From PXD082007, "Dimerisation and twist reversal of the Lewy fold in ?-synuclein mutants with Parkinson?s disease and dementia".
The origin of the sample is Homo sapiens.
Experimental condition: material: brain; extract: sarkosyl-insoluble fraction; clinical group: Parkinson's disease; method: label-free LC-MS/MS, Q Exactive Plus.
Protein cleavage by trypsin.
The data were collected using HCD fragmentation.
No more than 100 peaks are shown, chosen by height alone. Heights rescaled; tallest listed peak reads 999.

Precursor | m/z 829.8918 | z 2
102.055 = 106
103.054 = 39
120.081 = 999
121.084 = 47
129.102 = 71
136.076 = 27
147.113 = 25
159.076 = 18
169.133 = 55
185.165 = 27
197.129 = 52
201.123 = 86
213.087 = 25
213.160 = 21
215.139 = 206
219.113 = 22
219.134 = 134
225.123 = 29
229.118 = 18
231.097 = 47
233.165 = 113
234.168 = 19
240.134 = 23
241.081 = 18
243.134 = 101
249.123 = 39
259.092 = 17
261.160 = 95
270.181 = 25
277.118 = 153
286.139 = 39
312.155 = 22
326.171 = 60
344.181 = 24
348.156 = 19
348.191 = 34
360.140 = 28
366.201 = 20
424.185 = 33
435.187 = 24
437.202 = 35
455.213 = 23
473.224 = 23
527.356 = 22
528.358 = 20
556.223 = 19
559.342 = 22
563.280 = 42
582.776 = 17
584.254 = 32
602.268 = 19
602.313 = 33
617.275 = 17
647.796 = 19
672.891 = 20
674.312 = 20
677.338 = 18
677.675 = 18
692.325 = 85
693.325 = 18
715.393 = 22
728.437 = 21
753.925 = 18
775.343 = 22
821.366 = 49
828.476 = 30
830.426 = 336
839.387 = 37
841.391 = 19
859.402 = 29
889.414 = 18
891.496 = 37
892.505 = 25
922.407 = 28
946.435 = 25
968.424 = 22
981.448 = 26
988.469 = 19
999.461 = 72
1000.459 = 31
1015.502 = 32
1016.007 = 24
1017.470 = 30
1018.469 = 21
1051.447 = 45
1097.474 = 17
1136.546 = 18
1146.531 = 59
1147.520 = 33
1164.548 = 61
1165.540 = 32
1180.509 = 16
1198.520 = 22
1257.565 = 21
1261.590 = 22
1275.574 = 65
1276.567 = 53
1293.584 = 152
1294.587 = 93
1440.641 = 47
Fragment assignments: y2 +LS = 219.134; y3 +F = 366.201; b2 +EL = 243.134; b3 +T = 344.181; b4 +E = 473.224; b5 +E = 602.268; b7 +KE = 859.402; b8 +S = 946.435; b9 +A = 1017.470; b10 +F = 1164.548; b10++ = 582.776; b11 +E = 1293.584; b12 +F = 1440.641; y2-H2O = 201.123; y3-H2O = 348.191; b2-H2O = 225.123; b3-H2O = 326.171; b4-H2O = 455.213; b5-H2O = 584.254; b7-H2O = 841.391; b9-H2O = 999.461; b10-H2O = 1146.531; b10-NH3 = 1147.520; b11-H2O = 1275.574; a1 = 102.055; a2 = 215.139; a10 = 1136.546; int. SA = 159.076; int. TE-H2O = 213.087; int. AF = 219.113; int. TE = 231.097; int. FL-CO = 233.165; int. EE-H2O = 241.081; int. FE-CO = 249.123; int. EE = 259.092; int. FL = 261.160; int. FE = 277.118; int. AFE = 348.156; int. TEE = 360.140; int. FEF = 424.185; int. ESAF = 435.187; Imm-F = 120.081; Imm-F M+1 = 121.084; int. FL-CO M+1 = 234.168; b9-H2O M+1 = 1000.459; b9 M+1 = 1018.469; b11-H2O M+1 = 1276.567; b11 M+1 = 1294.587
Peptide call: ELTEEKESAFEFLS
Estimated confidence: 99%
Alternatives: -
Mods: none | Molecular formula: C74H111N15O28 | Mass error: -2.0 ppm | Share of listed intensity explained: 66% | Cleavages seen: 10 of 13 | Protein: Malate dehydrogenase, cytoplasmic (MDH1, P40925) | Taxon: Homo sapiens | Termini: one end was not made by the enzyme | Residues whose order the peaks leave open: E1-L2, K6-E7, L13-S14